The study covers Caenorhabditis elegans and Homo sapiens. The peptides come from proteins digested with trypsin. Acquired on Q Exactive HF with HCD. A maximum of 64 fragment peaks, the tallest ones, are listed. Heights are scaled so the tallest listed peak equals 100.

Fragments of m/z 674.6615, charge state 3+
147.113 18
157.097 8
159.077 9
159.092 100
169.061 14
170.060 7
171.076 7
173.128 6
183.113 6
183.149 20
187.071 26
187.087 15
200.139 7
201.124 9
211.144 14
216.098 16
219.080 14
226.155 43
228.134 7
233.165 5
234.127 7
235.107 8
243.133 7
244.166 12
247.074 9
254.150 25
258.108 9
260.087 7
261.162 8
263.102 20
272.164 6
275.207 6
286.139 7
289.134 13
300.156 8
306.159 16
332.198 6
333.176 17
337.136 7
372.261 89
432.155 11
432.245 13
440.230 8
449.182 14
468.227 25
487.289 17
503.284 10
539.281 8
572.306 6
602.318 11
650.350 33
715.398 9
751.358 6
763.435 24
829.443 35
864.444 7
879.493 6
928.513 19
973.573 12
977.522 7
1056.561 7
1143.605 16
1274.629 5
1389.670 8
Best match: EGIWFDMSQVNLDDPKK [99%]
Molecular formula: C90H136N22O29S | Theoretical neutral mass: 2020.9564 Da | Mass error: +3.1 ppm | Share of listed intensity explained: 60% | Order not fixed by the main ion series: E1-G2, W4-F5
Assignments: 147.113 is y1 | 159.077 is a2 | 159.092 is Imm-W | 169.061 is b2-H2O | 187.071 is b2 | 200.139 is internal QV-CO | 216.098 is internal SQ | 219.080 is internal MS | 226.155 is internal PK | 228.134 is internal QV | 235.107 is internal FD-CO | 247.074 is internal DM | 263.102 is internal FD | 272.164 is a3 | 275.207 is y2 | 300.156 is b3 | 372.261 is y3 | 449.182 is internal WFD | 468.227 is b4-H2O | 487.289 is y4 | 572.306 is y10++ | 602.318 is y5 | 715.398 is y6 | 829.443 is y7 | 928.513 is y8 | 1056.561 is y9 | 1143.605 is y10 | 1274.629 is y11 | 1389.670 is y12